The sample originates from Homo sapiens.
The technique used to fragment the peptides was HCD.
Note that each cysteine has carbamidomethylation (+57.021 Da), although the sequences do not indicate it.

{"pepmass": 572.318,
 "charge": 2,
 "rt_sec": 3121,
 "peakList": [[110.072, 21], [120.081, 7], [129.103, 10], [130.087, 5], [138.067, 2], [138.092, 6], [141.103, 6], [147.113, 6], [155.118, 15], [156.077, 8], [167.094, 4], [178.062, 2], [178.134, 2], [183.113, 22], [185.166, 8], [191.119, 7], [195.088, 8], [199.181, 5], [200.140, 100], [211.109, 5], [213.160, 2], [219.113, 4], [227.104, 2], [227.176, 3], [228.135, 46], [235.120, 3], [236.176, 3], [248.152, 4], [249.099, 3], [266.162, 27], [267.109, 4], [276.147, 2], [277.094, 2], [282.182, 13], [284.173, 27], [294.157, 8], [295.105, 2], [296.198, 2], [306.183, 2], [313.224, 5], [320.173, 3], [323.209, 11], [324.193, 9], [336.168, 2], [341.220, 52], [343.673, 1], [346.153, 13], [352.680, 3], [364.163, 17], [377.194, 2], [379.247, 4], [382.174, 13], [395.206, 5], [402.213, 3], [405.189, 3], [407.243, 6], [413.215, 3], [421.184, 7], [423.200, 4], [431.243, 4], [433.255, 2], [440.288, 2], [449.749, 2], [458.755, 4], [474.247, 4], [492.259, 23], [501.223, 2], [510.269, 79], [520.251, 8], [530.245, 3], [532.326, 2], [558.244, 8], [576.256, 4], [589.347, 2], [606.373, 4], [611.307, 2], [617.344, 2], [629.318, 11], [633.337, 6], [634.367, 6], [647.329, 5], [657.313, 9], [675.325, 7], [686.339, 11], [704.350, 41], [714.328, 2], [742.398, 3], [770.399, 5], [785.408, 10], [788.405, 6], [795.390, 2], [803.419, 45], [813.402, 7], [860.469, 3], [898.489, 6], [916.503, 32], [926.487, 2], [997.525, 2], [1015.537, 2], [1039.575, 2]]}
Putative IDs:
1. NLLVGHPEHK (99%)
Mods: none; Calculated monoisotopic mass: 1142.6196 Da; Matched intensity: 76%; Taxon: Homo sapiens; Order not fixed by the main ion series: N1-L2
Matched peaks:
200.140	a2
510.269	y4
341.220	b3
228.135	b2
803.419	y7
704.350	y6
916.503	y8
266.162	y2-H2O
284.173	y2
492.259	y4-H2O
110.072	H immonium
364.163	internal-HPE
346.153	internal-HPE-H2O
323.209	b3-H2O
686.339	y6-H2O
629.318	y5-H2O
785.408	y7-H2O
129.103	y1-H2O
324.193	b3-NH3
195.088	internal-GH
294.157	internal-VGH
185.166	internal-LV-CO
421.184	internal-GHPE
634.367	b6
407.243	internal-LVGH
898.489	y8-H2O
147.113	y1
211.109	b2-NH3
130.087	y1-NH3
313.224	a3
395.206	y3-H2O
199.181	internal-LL-CO
647.329	y5
458.755	y8^2+
606.373	a6
267.109	internal-EH
167.094	internal-GH-CO
227.176	internal-LL
413.215	y3
249.099	internal-EH-H2O
235.120	internal-HP
860.469	b8
402.213	y7^2+
352.680	y6^2+
449.749	y8-H2O^2+
227.104	internal-PE
617.344	b6-NH3
997.525	b9
440.288	b4
213.160	internal-LV
501.223	internal-HPEH
343.673	y6-H2O^2+